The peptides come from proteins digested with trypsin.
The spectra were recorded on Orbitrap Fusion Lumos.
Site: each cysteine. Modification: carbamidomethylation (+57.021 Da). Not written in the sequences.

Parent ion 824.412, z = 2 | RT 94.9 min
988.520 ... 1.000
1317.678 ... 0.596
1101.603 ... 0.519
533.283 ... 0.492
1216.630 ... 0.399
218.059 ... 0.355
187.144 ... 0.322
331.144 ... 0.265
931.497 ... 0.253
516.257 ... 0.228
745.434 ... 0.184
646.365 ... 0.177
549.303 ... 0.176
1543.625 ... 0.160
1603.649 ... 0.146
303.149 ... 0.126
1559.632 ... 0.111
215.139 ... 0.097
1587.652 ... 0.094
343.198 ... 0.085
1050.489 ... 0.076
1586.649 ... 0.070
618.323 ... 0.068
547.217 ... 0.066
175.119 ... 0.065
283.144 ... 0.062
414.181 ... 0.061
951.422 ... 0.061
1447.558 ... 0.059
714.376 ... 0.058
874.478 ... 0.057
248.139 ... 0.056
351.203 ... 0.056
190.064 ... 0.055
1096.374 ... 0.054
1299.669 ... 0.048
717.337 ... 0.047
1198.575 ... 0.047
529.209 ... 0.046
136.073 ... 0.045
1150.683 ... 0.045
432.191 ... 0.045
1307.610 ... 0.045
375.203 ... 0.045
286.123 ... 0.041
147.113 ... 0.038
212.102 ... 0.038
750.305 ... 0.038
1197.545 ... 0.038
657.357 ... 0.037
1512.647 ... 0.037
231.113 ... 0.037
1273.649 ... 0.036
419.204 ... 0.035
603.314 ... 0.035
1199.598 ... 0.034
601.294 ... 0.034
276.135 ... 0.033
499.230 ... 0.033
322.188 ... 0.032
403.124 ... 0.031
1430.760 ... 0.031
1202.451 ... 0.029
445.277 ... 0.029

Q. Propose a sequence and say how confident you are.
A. CGITDLGGEVLPNFR [99%]

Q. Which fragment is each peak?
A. 175.119 y1; 187.144 IT-CO internal; 190.064 a2; 212.102 PN internal; 215.139 IT internal; 218.059 b2; 303.149 a3; 322.188 y2; 331.144 b3; 414.181 b4-H2O; 419.204 y3-NH3; 432.191 b4; 516.257 y4-NH3; 529.209 b5-H2O; 533.283 y4; 547.217 b5; 646.365 y5; 745.434 y6; 874.478 y7; 931.497 y8; 988.520 y9; 1101.603 y10; 1199.598 y11-NH3; 1216.630 y11; 1299.669 y12-H2O; 1317.678 y12; 1430.760 y13

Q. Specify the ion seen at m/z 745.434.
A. Ion: y6. m/z: 745.434. Corresponds to the last 6 residues (VLPNFR), charge 1+.

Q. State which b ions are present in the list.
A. b2, b3, b4 and b5.